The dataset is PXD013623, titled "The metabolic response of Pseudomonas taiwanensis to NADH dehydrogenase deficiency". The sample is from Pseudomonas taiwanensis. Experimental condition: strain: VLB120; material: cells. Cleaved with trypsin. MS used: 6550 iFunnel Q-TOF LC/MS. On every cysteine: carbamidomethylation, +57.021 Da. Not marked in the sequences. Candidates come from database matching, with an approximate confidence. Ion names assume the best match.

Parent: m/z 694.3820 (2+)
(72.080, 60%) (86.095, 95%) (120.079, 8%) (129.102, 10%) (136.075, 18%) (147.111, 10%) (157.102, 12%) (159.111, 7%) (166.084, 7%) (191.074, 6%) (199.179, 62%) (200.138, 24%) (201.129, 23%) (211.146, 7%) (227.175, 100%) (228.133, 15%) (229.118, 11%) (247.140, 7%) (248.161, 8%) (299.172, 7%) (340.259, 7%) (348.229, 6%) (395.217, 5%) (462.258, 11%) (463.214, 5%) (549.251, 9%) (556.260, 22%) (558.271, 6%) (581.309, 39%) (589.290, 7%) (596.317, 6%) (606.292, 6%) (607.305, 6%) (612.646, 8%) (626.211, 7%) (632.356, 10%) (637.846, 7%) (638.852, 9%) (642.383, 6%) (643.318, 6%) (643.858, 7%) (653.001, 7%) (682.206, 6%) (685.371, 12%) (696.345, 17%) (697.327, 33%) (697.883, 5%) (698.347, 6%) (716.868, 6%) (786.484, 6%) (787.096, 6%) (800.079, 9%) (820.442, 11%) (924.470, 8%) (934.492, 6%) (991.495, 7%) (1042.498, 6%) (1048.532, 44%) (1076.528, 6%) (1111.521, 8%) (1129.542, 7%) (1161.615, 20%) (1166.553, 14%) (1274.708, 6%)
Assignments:
- 147.111: y1
- 462.258: y4
- 632.356: y6
- 820.442: y8
- 934.492: y9
- 991.495: y10
- 1048.532: y11
- 1161.615: y12
- 581.309: y12²⁺
- 1274.708: y13
- 637.846: y13²⁺
- 227.175: b2
- 340.259: b3
- 129.102: y1-H2O
- 199.179: a2
- 228.133: internal-LGG
- 229.118: internal-LD
- 86.095: imm(L/I)
Candidate sequences:
* ILLGGNTSGLDSLK, fairly confident
Modifications: none
Chemical formula: C60H106N16O21
Calculated mass: 1386.7718 Da
Precursor error: -16.1 ppm
Cleavages seen: 9 of 13
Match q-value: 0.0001
Organism: Pseudomonas taiwanensis
Precursor neutral mass: 1386.749 Da